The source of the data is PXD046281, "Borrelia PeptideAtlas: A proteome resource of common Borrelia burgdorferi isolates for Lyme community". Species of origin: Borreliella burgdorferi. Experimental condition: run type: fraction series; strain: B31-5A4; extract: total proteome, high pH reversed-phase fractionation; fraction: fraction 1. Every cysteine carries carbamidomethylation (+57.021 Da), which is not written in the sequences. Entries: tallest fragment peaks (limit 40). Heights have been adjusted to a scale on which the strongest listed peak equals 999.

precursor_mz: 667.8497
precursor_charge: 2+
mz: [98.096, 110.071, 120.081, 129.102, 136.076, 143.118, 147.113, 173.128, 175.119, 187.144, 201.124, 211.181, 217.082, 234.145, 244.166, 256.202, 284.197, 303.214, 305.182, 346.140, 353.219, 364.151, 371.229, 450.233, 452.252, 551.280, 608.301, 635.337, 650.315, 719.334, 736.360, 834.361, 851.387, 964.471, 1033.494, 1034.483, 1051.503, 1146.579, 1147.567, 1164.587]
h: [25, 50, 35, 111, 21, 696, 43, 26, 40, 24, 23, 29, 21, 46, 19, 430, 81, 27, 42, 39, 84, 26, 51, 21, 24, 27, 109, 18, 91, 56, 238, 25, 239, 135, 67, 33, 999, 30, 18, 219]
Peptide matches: no peptide assigned
Observed mass: 1333.685 Da